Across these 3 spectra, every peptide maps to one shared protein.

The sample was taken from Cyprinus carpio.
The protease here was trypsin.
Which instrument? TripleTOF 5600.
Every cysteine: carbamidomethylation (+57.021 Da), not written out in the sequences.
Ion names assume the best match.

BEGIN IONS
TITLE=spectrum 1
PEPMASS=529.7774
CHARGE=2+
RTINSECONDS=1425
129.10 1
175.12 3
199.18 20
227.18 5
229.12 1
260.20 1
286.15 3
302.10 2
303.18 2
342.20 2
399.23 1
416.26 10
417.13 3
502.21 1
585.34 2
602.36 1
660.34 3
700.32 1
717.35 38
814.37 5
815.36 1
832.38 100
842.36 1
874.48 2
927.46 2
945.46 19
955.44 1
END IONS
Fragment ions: y1 +R = 175.12, y2 +Q = 303.18, y3 +I = 416.26, y5 +ED = 660.34, y6 +G = 717.35, y7 +D = 832.38, y8 +L = 945.46, b2 +LL = 227.18, b3 +D = 342.20, y2-17 = 286.15, y3-17 = 399.23, y7-18 = 814.37, y8-18 = 927.46, a2 = 199.18, internal-LD = 229.12, internal-DGE = 302.10, internal-DGED = 417.13
Rank 1: LLDGEDIQR
Assignment confidence: 0.99

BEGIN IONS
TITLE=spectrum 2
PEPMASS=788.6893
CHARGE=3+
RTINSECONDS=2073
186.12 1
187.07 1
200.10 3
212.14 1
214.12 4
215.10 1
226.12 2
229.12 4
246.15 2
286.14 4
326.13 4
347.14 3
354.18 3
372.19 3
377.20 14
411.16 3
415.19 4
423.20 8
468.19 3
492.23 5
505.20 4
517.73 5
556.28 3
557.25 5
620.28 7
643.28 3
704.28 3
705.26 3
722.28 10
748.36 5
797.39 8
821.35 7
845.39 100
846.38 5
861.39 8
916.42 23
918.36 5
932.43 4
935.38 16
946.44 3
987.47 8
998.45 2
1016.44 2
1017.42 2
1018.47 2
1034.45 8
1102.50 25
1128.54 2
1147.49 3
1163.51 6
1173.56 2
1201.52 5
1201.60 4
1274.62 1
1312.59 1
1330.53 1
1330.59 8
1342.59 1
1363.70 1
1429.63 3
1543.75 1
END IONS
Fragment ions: y2 +AR = 246.15, y3 +M = 377.20, y5 +QD = 620.28, y7 +PQ = 845.39, y7^2+ = 423.20, y8 +A = 916.42, y9 +A = 987.47, y10 +D = 1102.50, y12 +EV = 1330.59, b2 +AQ = 200.10, b3 +M[+15.9949] = 347.14, b7 = 722.28, b8 +V = 821.35, b9 +N = 935.38, b10 +V = 1034.45, b11 +E = 1163.51, y12-18 = 1312.59, b7-17 = 705.26, b9-17 = 918.36, b10-18 = 1016.44, b10-17 = 1017.42, internal-PQ = 226.12, internal-VE = 229.12, internal-VDA = 286.14, internal-PQQ = 354.18
Rank 1: AQM[+15.9949]SSSNVNVEVDAAPQQDMAR
Assignment confidence: 0.99

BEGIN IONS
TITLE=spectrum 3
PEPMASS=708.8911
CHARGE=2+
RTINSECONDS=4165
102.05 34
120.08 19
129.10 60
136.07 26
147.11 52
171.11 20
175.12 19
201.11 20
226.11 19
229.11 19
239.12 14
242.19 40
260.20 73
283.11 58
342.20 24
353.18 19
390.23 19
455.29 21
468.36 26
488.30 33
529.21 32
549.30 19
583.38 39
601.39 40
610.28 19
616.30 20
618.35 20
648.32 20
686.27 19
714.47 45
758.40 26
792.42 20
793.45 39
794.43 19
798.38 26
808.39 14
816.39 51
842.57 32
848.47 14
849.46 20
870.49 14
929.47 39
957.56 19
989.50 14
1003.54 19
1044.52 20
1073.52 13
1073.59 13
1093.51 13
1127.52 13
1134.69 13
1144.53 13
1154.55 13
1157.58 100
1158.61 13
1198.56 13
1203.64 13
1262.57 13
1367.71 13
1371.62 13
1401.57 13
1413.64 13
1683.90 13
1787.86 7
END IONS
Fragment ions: y1 +K = 147.11, y2 +I = 260.20, y5 +LLD = 601.39, y6 +L = 714.47, y7 +K = 842.57, y9 +EY = 1134.69, b3 +[-17.0265]-QGN = 283.11, b7 = 816.39, b8 +L = 929.47, b10 +LD = 1157.58, y1-18 = 129.10, y2-18 = 242.19, y5-18 = 583.38, b6-17 = 686.27, b7-18 = 798.38, internal-LLD = 342.20, internal-KLLL = 468.36, imm E = 102.05
Rank 1: [-17.0265]-QGNEYKLLLDIK
Assignment confidence: 0.99

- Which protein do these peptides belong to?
  IF rod domain-containing protein (LOC109047310, A0A8C2BDE3).

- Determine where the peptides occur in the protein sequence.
  AQMSSSNVNVEVDAAPQQDMAR (226-247), QGNEYKLLLDIK (359-370), LLDGEDIQR (383-391).

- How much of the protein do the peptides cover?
  43 of 442 residues; coverage 10%.